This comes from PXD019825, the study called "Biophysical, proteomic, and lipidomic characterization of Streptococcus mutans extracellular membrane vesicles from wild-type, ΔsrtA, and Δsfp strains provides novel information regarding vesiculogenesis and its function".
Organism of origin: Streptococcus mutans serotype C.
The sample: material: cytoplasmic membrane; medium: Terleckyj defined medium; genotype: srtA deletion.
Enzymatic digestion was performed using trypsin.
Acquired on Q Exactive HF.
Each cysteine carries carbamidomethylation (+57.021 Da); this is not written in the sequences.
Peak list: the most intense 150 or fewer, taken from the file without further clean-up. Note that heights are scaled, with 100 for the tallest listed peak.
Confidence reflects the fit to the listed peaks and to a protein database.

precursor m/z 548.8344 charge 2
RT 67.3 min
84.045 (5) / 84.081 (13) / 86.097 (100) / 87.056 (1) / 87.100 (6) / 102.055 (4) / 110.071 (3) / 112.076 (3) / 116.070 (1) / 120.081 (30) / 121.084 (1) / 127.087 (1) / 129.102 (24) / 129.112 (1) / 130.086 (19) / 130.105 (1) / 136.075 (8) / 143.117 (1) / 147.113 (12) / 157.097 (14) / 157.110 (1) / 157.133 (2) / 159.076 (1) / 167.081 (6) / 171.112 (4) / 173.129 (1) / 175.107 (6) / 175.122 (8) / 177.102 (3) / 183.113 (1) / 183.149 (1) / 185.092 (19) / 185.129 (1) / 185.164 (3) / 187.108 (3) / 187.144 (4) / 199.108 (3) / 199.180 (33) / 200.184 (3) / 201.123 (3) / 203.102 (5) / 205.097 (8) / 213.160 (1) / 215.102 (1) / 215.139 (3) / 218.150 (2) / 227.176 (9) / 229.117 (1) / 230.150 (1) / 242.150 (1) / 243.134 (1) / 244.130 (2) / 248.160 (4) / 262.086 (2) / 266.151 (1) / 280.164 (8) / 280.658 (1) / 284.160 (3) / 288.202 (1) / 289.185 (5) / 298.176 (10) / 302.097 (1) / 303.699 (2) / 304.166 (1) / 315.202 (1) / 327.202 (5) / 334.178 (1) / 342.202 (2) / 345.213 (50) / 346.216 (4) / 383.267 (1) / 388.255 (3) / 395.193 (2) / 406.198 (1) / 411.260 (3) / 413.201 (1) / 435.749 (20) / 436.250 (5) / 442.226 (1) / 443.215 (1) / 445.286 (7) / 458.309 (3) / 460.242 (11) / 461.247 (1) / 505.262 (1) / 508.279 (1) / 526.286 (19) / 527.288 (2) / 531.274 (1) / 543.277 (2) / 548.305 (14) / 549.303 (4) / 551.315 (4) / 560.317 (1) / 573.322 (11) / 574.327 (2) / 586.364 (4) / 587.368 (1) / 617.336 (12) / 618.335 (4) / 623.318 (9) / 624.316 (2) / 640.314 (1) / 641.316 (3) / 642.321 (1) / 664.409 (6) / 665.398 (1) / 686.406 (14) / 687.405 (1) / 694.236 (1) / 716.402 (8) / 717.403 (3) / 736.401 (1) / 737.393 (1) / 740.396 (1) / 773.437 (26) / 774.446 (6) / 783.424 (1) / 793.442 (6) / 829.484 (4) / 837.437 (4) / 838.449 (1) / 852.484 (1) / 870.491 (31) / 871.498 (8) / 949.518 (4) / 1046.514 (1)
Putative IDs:
#1 ILPSIIDPTK (confidence 99%)
PTMs: none
Chemical formula: C51H89N11O15
Calculated monoisotopic mass: 1095.6540 Da
Error: +0.3 ppm
Matched intensity: 67%
Bonds covered: 8 of 9
Observed mass: 1095.654 Da
Stretches of unproven order: none
What each peak is: y1 +K = 147.113, y2 +T = 248.160, y3 +P = 345.213, y4 +D = 460.242, y5 +I = 573.322, y6 +I = 686.406, y7 +S = 773.437, y8 +P = 870.491, y8^2+ = 435.749, b2 +IL = 227.176, b4 +PS = 411.260, y1-H2O = 129.102, y1-NH3 = 130.086, y2-H2O = 230.150, y3-H2O = 327.202, y4-H2O = 442.226, y4-NH3 = 443.215, y8-H2O = 852.484, a2 = 199.180, a4 = 383.267, internal PS-CO = 157.097, internal PS-H2O = 167.081, internal PT-CO = 171.112, internal SI-CO = 173.129, internal SI-H2O = 183.113, internal PS = 185.092, internal PT = 199.108, internal SI = 201.123, internal ID = 229.117, internal LPS-H2O = 280.164, internal LPS = 298.176, internal IID = 342.202, internal PSIID = 526.286, K-NH3 immonium = 84.081, L/I immonium = 86.097, L/I immonium iso1 = 87.100, y1-H2O iso1 = 130.105, a2 iso1 = 200.184, y3 iso1 = 346.216, y8^2+ iso1 = 436.250, y4 iso1 = 461.247, internal PSIID iso1 = 527.288, y5 iso1 = 574.327, y6 iso1 = 687.405, y7 iso1 = 774.446, y8 iso1 = 871.498